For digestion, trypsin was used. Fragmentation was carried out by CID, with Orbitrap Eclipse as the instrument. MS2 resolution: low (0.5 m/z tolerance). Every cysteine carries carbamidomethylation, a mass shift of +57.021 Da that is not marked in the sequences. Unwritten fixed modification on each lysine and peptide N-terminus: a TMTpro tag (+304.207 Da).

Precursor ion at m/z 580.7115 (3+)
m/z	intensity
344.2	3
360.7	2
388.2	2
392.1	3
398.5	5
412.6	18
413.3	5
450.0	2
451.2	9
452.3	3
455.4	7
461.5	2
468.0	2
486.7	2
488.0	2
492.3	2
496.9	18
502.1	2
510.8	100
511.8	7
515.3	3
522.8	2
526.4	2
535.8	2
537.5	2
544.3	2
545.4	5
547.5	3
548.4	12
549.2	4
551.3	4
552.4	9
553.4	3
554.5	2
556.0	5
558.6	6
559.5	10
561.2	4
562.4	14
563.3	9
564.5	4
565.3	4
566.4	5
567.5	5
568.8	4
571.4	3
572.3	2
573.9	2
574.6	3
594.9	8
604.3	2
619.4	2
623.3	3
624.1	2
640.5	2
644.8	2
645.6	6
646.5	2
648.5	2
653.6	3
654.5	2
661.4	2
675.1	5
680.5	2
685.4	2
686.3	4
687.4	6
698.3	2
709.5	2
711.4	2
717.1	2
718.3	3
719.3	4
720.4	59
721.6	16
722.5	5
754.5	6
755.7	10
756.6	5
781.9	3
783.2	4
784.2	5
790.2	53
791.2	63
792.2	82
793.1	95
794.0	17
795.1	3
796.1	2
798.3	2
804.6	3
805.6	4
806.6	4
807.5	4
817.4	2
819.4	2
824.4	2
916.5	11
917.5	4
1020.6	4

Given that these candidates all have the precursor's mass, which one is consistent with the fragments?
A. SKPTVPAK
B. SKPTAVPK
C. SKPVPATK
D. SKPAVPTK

C; SKPVPATK.

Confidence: 0.99
Marked peaks:
- y1+ +K, 451.2
- y2+ +T, 552.4
- y3+ +A, 623.3
- y4+ +P, 720.4
- y6+ +PV, 916.5
- b1+ +S, 392.1
- b2+ +K, 824.4
- b2++, 412.6
- b4+ +PV, 1020.6
- b4++, 510.8
- b5++ +P, 559.5
- y1+ isotope, 452.3
- y2+ isotope, 553.4
- y4+ isotope, 721.6
- y6+ isotope, 917.5